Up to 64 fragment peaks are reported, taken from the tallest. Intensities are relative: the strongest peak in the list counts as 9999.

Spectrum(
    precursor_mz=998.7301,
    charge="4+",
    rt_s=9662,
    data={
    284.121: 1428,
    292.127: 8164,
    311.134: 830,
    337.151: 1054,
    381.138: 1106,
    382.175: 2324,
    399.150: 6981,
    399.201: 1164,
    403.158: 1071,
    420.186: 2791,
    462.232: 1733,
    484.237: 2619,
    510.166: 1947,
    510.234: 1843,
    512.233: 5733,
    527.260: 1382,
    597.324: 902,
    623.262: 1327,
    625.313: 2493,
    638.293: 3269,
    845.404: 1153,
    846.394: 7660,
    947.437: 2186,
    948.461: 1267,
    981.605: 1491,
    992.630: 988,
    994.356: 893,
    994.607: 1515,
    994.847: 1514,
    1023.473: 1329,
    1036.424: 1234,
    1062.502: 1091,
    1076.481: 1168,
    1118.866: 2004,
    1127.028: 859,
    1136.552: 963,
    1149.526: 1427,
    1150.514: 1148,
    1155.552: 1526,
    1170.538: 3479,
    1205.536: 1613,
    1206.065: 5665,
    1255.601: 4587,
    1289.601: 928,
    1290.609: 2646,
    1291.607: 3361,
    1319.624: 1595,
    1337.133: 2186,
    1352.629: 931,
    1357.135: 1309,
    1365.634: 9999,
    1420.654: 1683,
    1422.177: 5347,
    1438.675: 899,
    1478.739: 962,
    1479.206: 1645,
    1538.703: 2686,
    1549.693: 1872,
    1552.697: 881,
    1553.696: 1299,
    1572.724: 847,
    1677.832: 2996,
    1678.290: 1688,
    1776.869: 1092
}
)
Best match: AFYQQPDADIIGYVASEEAFVKESKEETPGTEWEK [fairly high]
Modifications: none; Formula: C180H263N41O62; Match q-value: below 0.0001; Observed mass: 3990.891 Da
Interpreted peaks:
1365.634 → y_24++
292.127 → int YQ
846.394 → y_7+
399.150 → int PDAD
512.233 → int PDADI
1206.065 → y_21++
1422.177 → y_25++
1255.601 → y_22++
1170.538 → y_20++
638.293 → b_5+
420.186 → int YQQ
625.313 → int PDADII
382.175 → b_3+
947.437 → y_8+
1337.133 → y_23++
1118.866 → y_30+++
1549.693 → y_13+
510.234 → b_4+
462.232 → y_3+
1420.654 → y_12+
1205.536 → y_10+
1319.624 → b_12+
284.121 → int PDA
1149.526 → b_10+
1357.135 → y_24-NH3++
948.461 → y_25+++
1036.424 → b_9+
1076.481 → y_9+
1776.869 → y_15+
1062.502 → y_18++
1478.739 → y_26++
1127.028 → y_19++

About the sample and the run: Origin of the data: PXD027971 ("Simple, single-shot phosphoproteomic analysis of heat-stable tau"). Organisms in this study: Macaca mulatta and Rattus norvegicus. Sample conditions: material: dorsolateral prefrontal cortex; time: 25.3 years of age; age group: aged; extract: heat-stable fraction, total lysate (unenriched). Protein digestion was performed with trypsin. The instrument in this experiment was Q Exactive.